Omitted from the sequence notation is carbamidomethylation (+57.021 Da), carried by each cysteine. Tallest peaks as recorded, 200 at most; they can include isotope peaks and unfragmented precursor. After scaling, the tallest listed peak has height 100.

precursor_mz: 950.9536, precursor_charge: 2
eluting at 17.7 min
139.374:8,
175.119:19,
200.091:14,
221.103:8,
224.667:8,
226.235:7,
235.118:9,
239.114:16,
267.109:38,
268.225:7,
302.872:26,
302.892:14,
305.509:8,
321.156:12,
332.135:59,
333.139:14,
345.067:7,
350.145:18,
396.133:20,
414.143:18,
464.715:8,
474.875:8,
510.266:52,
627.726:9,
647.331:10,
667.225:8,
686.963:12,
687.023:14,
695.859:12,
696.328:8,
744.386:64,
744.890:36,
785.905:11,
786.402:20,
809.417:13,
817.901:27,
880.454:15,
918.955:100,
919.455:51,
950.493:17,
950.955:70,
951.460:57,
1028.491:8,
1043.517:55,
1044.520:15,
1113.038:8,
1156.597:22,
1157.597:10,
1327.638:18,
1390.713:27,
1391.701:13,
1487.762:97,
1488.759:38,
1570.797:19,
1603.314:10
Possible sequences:
* HEM[Oxidation]PPHIYAIADTAYR (0.99)
Modifications: oxidation on M3
Mass error: -0.6 ppm
Bonds covered: 11 of 15
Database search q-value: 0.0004
Organism: Mus musculus
Residues whose order the peaks leave open: H1-E2, A11-D12, T13-Y15
Ions assigned:
- 918.955: precursor-CH4SO^2+
- 1487.762: y13
- 950.955: precursor^2+
- 744.386: y13^2+
- 951.460: precursor^2+ 13C
- 1043.517: y9
- 510.266: y4
- 919.455: precursor-CH4SO^2+ 13C
- 1488.759: y13 13C
- 267.109: b2
- 744.890: y13^2+ 13C
- 817.901: y14^2+
- 1390.713: y12
- 1156.597: y10
- 396.133: b3-H2O
- 786.402: y14-CH4SO^2+ 13C
- 175.119: y1
- 1570.797: y14-CH4SO
- 1327.638: b12-CH4SO
- 350.145: b3-CH4SO
- 414.143: b3
- 239.114: a2
- 880.454: y8
- 1044.520: y9 13C
- 809.417: y7
- 695.859: y12^2+
- 321.156: y2-NH3
- 785.905: y14-CH4SO^2+
- 647.331: y11^2+
- 1157.597: y10 13C
- 235.118: int. PH
- 696.328: y6
- 1028.491: b9-CH4SO

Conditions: The sample was obtained from Mus musculus. Recorded for this sample: treatment: IgG control pull-down. Proteolysis: trypsin. The mass spectrometer used was Q Exactive, with HCD as the fragmentation method.